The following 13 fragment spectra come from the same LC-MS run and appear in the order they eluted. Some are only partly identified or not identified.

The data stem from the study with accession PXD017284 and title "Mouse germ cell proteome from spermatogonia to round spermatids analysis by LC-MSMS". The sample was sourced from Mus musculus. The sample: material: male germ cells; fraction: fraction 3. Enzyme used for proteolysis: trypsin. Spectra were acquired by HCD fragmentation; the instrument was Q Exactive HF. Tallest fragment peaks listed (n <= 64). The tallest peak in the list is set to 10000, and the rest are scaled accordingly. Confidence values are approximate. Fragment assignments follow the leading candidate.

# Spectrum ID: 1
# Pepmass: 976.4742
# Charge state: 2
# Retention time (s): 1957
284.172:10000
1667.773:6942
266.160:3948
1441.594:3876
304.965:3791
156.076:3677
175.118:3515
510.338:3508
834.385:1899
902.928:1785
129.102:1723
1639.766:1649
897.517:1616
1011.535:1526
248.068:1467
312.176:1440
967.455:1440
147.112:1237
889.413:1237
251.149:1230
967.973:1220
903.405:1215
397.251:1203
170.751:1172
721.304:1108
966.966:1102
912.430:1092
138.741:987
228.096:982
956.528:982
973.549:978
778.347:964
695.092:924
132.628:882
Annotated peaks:
147.11,y1
284.17,y2
397.25,y3
510.34,y4
248.07,b2
1441.59,b13
721.30,b13^2
1667.77,b15
834.39,b15^2
902.93,b16^2
129.10,y1-18
266.16,y2-18
1639.77,a15
966.97,p-18^2
967.46,p-17^2
251.15,int(LH)
Match: SC[Carbamidomethyl]ASSSHENRPLDLLHK at M+1 - 90%
Modifications: carbamidomethylation on C2 | Theoretical neutral mass: 1949.9378 Da | Matched intensity: 61%

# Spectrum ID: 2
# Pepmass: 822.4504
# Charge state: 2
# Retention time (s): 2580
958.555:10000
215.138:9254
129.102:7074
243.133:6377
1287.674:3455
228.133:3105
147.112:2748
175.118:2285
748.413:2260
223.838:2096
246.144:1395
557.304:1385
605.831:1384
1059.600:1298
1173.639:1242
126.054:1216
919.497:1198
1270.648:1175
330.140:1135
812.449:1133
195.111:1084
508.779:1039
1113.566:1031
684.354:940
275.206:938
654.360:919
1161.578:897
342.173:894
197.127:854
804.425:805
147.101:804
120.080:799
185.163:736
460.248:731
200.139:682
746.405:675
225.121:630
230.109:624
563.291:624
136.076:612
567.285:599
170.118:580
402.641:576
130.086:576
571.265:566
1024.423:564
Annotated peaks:
147.11,y1
275.21,y2
748.41,y7
958.56,y9
1059.60,y10
1173.64,y11
1287.67,y12
243.13,b2
129.10,y1-18
130.09,y1-17
1270.65,y12-17
225.12,b2-18
215.14,a2
200.14,int(IN-28)
228.13,int(IN)
330.14,int(NNT)
342.17,int(INN)
Match: EIINNTPLGSSELKK at M+1 - 99%
Modifications: none | Theoretical neutral mass: 1641.8938 Da | Matched intensity: 65%

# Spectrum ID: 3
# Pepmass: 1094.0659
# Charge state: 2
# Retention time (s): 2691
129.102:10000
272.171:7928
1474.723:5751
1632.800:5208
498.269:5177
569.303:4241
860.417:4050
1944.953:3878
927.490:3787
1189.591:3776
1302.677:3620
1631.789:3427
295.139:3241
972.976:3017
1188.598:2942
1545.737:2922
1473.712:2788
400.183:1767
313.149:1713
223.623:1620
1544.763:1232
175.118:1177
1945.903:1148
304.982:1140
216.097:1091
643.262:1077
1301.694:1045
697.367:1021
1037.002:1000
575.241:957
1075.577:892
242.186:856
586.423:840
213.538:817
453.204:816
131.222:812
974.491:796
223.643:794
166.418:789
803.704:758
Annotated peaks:
175.12,y1
272.17,y2
498.27,y4
569.30,y5
697.37,y6
860.42,y7
1188.60,y10
1301.69,y11
1473.71,y13
1544.76,y14
1631.79,y15
242.19,b2
216.10,int(SAG)
295.14,int(PSQ-18)
313.15,int(PSQ)
400.18,int(PSQS)
1474.72,y13 iso1
1632.80,y15 iso1
Match: IKPSQSAGDINTIYQAPEPR at M+2 - 95%
Modifications: none | Theoretical neutral mass: 2184.1175 Da | Matched intensity: 55%

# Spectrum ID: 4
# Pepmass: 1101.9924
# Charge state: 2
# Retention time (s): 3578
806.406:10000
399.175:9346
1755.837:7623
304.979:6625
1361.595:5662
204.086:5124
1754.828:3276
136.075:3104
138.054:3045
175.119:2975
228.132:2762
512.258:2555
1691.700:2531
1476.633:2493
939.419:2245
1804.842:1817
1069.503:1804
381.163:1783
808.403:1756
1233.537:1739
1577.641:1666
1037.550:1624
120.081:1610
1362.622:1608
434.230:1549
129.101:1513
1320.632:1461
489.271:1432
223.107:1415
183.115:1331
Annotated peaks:
175.12,y1
434.23,y4
939.42,y9
1233.54,y11
1361.60,y12
1476.63,y13
1691.70,y15
1804.84,y16
399.18,b3
512.26,b4
381.16,b3-18
120.08,Imm-F
Match: FNHLNTN[Deamidated]QFFASSMEGTTR - 85%
Modifications: deamidation on N7 | Theoretical neutral mass: 2201.9800 Da | Matched intensity: 39%

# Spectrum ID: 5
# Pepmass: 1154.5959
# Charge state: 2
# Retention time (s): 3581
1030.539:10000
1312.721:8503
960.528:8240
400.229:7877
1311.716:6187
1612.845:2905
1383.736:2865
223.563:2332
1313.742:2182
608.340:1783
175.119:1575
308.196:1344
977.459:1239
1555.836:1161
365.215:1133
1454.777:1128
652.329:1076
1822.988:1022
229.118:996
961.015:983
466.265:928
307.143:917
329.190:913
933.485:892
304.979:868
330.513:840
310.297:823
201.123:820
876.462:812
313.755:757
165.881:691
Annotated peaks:
175.12,y1
329.19,y3
400.23,y4
652.33,y6
933.49,y9
1030.54,y10
1311.72,y13
977.46,b12-18
308.20,int(PPI)
365.22,int(PPIG)
466.27,int(PPIGT)
1312.72,y13 iso1
Match: GDGGTPPIGTAAPALPPLAHDAPGR at M+2 - 90%
Modifications: none | Theoretical neutral mass: 2305.1815 Da | Matched intensity: 56%

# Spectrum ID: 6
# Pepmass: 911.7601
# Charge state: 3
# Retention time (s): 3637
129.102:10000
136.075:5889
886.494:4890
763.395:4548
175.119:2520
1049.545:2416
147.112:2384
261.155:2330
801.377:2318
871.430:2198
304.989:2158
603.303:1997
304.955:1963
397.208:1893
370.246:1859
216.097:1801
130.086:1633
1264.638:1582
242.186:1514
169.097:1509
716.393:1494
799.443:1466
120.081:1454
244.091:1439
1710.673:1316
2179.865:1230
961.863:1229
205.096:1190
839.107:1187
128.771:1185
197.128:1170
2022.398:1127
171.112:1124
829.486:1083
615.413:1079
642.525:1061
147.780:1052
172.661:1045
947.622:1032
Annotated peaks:
147.11,y1
261.16,y2
603.30,y5
716.39,y6
829.49,y7
886.49,y8
1049.55,y9
1264.64,y11
242.19,b2
370.25,b3
129.10,y1-18
130.09,y1-17
120.08,Imm-F
136.08,Imm-Y
Match: IKQPN[Deamidated]GFC[Carbamidomethyl]DSYSASQYGIIENVNK - 90%
Modifications: deamidation on N5 and carbamidomethylation on C8 | Theoretical neutral mass: 2732.2752 Da | Matched intensity: 50%

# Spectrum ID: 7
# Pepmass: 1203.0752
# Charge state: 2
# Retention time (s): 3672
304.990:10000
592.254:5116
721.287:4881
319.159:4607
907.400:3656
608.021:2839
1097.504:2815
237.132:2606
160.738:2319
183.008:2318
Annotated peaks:
319.16,y3
592.25,y6
721.29,y7
907.40,y9
Match: VLPSGIGHTTNC[Carbamidomethyl]FLSVEGTDGDK at M+1 - 60%

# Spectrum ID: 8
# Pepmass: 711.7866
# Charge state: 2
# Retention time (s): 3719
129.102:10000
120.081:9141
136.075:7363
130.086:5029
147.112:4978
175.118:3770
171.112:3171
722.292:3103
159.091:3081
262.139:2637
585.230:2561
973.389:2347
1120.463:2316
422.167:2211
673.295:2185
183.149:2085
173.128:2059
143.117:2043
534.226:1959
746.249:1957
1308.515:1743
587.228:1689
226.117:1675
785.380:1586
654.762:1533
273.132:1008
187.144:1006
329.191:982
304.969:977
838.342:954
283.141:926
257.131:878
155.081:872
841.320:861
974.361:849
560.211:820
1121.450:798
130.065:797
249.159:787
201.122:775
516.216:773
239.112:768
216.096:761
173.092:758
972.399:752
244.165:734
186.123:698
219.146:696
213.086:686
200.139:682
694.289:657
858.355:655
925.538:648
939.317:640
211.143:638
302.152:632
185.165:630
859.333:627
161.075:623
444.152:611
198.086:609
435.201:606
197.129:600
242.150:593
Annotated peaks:
147.11,y1
262.14,y2
422.17,y3
585.23,y4
722.29,y5
974.36,y7
171.11,b2
302.15,b3
838.34,b7
129.10,y1-18
130.09,y1-17
143.12,a2
120.08,Imm-F
136.08,Imm-Y
Match: LGMFDLHYC[Carbamidomethyl]DK + an aluminium ion in place of three protons (+23.958 Da) (site open) - 90%

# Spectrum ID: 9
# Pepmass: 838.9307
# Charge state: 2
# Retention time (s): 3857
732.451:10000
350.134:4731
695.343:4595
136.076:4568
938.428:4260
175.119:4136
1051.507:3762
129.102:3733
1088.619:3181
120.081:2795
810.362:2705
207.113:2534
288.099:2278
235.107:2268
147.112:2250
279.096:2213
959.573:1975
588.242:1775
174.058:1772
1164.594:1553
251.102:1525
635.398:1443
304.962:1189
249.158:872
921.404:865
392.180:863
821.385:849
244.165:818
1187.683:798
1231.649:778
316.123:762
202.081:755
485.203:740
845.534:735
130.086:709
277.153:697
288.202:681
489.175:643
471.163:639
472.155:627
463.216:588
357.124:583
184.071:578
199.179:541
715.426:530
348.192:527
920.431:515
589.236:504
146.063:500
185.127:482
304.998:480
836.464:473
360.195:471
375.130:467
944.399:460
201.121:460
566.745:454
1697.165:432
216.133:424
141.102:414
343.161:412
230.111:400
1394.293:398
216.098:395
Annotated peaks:
175.12,y1
288.20,y2
635.40,y5
732.45,y6
845.53,y7
959.57,y8
1088.62,y9
1187.68,y10
589.24,b5
715.43,y6-17
472.16,b4-18
316.12,int(NSN)
343.16,int(NVE)
Match: [Carbamyl]-MNSNVENLPPHIIR - 85%
Modifications: carbamylation on the N-terminus | Theoretical neutral mass: 1675.8464 Da | Matched intensity: 27%

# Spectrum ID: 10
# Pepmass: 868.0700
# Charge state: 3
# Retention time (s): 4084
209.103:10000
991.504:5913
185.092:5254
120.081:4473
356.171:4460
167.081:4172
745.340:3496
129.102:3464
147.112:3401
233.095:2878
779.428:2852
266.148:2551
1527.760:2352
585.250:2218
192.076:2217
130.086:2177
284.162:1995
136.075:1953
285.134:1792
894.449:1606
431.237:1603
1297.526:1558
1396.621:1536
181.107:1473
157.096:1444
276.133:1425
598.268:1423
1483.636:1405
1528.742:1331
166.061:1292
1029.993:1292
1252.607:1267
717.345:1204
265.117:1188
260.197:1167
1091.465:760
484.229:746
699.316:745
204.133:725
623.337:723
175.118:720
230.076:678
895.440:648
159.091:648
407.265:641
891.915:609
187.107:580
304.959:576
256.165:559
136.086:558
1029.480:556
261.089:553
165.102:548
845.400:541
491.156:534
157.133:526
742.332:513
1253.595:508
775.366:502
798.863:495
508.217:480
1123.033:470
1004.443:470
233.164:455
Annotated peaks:
147.11,y1
431.24,y3
775.37,y6
1004.44,y8
1091.47,y9
1396.62,y12
1483.64,y13
742.33,y13^2
798.86,y14^2
891.92,y16^2
1029.48,y18^2
261.09,b2
129.10,y1-18
130.09,y1-17
265.12,y4-17^2
233.10,a2
120.08,Imm-F
Match: EMPSVFQSVLSPAHSNDTQDFHK at M+1 - 99%
Modifications: none | Theoretical neutral mass: 2600.1966 Da | Matched intensity: 25%

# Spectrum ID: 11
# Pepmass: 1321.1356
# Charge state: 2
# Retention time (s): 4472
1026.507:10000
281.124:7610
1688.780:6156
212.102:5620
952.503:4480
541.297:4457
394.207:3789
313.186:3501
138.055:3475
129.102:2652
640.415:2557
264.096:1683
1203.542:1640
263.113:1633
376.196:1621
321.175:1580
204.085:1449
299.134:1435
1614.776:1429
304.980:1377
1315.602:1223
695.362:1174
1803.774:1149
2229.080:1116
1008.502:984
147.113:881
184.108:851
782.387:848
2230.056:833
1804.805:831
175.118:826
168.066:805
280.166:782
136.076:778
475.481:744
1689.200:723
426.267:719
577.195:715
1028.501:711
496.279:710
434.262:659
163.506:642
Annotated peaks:
147.11,y1
321.18,y3
434.26,y4
695.36,y7
782.39,y8
1026.51,y10
1315.60,y13
1688.78,y16
1803.77,y17
2229.08,y21
212.10,b2
299.13,b3
952.50,b9
1614.78,b15
129.10,y1-18
1008.50,y10-18
281.12,b3-18
394.21,b4-18
184.11,a2
313.19,int(PSK)
426.27,int(LPSK)
541.30,int(PSKLD)
Match: NPSLPSKLDPFESSDPFSSSSISSK at M+1 - 99%
Modifications: none | Theoretical neutral mass: 2639.2603 Da | Matched intensity: 72%

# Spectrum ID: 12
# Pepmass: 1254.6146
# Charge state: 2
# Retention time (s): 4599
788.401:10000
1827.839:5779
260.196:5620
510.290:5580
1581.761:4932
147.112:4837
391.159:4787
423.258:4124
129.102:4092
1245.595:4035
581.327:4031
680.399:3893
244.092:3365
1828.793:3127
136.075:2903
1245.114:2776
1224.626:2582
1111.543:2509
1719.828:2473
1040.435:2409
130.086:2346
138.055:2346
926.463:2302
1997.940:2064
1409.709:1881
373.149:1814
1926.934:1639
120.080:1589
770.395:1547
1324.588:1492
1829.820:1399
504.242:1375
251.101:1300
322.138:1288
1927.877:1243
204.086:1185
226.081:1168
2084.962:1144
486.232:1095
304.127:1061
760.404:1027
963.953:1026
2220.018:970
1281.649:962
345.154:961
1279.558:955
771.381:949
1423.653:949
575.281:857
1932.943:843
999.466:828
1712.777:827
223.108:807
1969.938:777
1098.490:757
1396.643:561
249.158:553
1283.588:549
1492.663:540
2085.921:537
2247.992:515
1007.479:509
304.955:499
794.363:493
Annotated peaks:
147.11,y1
260.20,y2
423.26,y3
510.29,y4
581.33,y5
680.40,y6
926.46,y8
1283.59,y12
1719.83,y16
1932.94,y18
244.09,b2
391.16,b3
504.24,b4
575.28,b5
788.40,b7
1111.54,b10
1224.63,b11
1281.65,b12
1409.71,b13
1581.76,b15
1827.84,b17
963.95,b18^2
1997.94,b19
999.47,b19^2
2084.96,b20
129.10,y1-18
130.09,y1-17
226.08,b2-18
373.15,b3-18
486.23,b4-18
770.40,b7-18
771.38,b7-17
760.40,a7
1969.94,a19
1245.11,p-18^2
1245.60,p-17^2
223.11,int(SY-28)
251.10,int(SY)
304.13,int(ASY-18)
322.14,int(ASY)
120.08,Imm-F
136.08,Imm-Y
Match: ENFLAGRPPELGQGDMDVASYLK at M+1 - 99%
Modifications: none | Theoretical neutral mass: 2506.2162 Da | Matched intensity: 82%

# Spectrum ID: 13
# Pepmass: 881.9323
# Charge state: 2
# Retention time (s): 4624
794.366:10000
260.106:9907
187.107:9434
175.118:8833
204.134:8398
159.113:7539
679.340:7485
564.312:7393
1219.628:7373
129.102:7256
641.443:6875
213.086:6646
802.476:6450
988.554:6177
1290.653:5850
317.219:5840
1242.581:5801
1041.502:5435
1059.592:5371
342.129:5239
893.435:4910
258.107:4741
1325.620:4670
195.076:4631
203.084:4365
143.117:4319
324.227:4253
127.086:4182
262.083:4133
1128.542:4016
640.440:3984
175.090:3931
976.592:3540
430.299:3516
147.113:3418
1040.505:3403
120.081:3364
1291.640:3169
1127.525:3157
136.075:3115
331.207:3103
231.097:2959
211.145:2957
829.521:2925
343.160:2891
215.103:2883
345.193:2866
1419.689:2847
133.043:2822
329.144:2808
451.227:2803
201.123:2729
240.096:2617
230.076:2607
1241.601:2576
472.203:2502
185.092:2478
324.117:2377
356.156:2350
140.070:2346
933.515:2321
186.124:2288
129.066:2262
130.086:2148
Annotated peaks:
175.12,y1
331.21,y3
802.48,y8
988.55,y9
1059.59,y10
1219.63,y11
1290.65,y12
1419.69,y13
215.10,b2
343.16,b3
472.20,b4
187.11,a2
329.14,int(QEA)
133.04,Imm-C(cam)
Match: DVQEAC[Carbamidomethyl]AWSSLALGVR at M+1 - 99%
Modifications: carbamidomethylation on C6 | Theoretical neutral mass: 1760.8516 Da | Matched intensity: 24%